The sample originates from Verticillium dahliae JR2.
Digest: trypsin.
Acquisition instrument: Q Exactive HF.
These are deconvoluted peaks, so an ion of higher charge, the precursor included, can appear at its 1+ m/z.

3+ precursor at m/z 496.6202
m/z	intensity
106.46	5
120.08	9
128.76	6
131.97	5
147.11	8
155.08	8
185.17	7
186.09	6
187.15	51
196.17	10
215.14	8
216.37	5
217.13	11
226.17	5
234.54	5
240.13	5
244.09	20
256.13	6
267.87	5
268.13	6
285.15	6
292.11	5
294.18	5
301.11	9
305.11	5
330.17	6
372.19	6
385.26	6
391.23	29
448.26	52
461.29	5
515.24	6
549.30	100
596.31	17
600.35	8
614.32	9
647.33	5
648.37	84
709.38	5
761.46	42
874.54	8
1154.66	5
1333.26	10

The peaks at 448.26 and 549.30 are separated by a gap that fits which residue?
For a gap of 101.04, the match is threonine (T), with residue mass 101.05.

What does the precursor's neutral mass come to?
Multiplying (m/z − 1.00728) by 3 gives a neutral mass of 1486.839 Da.

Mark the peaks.
147.11 [y1 +K]; 294.18 [y2 +F]; 391.23 [y3 +P]; 448.26 [y4 +G]; 549.30 [y5 +T]; 648.37 [y6 +V]; 761.46 [y7 +L]; 874.54 [y8 +L]; 215.14 [b2 +TL]; 330.17 [b3 +D]; 515.24 [b5 +QG]; 614.32 [b6 +V]; 596.31 [b6-H2O]; 709.38 [b7-H2O]; 187.15 [a2]; 155.08 [internal GP]; 186.09 [internal QG]; 244.09 [internal DQ]; 256.13 [internal TGP]; 285.15 [internal QGV]; 301.11 [internal DQG]; 120.08 [immonium F]

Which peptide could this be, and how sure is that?
TLDQGVLLVTGPFK (0.99)

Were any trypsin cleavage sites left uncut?
No.

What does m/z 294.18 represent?
The ion y2 gives the peak at m/z 294.18; it corresponds to the last 2 residues (FK), charge 1+.

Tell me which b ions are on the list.
b2, b3, b5 and b6.